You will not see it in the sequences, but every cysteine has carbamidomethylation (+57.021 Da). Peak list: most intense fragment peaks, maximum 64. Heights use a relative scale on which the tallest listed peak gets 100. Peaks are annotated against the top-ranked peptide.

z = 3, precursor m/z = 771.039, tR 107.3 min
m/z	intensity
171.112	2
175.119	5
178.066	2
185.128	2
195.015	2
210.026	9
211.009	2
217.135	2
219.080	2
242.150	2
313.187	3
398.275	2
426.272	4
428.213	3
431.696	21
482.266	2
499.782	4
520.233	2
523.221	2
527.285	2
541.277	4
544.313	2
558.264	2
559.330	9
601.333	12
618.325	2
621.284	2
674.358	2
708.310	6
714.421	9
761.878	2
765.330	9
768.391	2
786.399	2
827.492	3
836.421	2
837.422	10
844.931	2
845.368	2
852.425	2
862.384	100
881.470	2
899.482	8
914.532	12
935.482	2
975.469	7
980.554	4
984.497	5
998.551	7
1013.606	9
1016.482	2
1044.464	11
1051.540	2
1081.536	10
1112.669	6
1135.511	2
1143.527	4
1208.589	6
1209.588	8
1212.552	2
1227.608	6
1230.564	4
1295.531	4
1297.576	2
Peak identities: 559.330 (y5), 674.358 (y6), 837.422 (y7), 984.497 (y8), 1081.536 (y9), 541.277 (y9 2+), 1044.464 (b10), 1143.527 (b11), 1230.564 (b12), 1212.552 (b12-H2O)
Likeliest peptide: VDSGVREGDEVSPFYDPMLAK
Match probability: 90%
PTMs: none
Formula: C101H155N25O35S
Cleavages seen: 7 of 20
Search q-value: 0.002
Species: Pseudomonas aeruginosa
Order not fixed by the main ion series: V1-E10, P17-K21

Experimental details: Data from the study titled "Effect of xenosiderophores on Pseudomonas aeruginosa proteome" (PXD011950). Source organism: Pseudomonas aeruginosa PAO1. Experimental condition: strain: PAO1; material: cell lysate; medium: iron-starvation medium. Protease used: trypsin. What were the spectra measured on? Q Exactive.